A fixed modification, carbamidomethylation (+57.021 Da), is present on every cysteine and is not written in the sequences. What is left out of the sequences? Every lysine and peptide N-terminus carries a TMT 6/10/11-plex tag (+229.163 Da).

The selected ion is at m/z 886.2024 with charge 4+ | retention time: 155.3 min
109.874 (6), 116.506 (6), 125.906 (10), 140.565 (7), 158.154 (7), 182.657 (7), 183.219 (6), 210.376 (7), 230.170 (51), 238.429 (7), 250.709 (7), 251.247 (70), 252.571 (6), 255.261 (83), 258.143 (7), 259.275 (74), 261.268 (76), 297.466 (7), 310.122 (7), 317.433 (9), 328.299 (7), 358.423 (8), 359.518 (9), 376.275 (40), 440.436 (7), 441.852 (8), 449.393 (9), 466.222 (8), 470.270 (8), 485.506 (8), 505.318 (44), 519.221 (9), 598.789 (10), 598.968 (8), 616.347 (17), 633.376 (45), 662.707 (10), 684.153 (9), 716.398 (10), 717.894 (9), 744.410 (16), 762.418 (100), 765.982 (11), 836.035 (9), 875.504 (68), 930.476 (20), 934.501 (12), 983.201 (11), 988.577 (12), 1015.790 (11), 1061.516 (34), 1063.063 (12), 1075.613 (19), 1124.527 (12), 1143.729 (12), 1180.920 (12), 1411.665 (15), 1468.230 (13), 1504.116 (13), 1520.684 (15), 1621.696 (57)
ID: DRDNSLMMAENDKQQTMSLLEQEK
How sure: highly likely
Modified residues: only the fixed ones; Molecular formula: C138[13C]12H252N37[15N]3O51S3; Calculated mass: 3540.7831 Da; Precursor mass error: -0.7 ppm; Intensity explained: 43%; Backbone bonds with an ion: 10 of 23; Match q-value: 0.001; Protein match: Rootletin (MGAL_10B030738, A0A8B6DTX0); Residues: 1087-1110; Protein's organism: Mytilus galloprovincialis; Order not fixed by the main ion series: D1-L6, M8-D12, K13-M17
Labelled peaks:
230.170: cleaved tag
376.275: y1
505.318: y2
616.347: y3-NH3
633.376: y3
744.410: y4-H2O
762.418: y4
875.504: y5
930.476: b6
988.577: y6
1061.516: b7
1075.613: y7
1621.696: b12

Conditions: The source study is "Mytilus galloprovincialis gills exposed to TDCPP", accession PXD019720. Organism of origin: Mytilus galloprovincialis. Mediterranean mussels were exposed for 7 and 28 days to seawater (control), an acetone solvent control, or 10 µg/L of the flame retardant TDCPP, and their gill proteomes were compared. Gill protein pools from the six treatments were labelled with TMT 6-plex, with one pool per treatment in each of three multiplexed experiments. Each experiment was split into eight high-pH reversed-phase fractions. enzyme=trypsin. The instrument was LTQ Orbitrap Elite.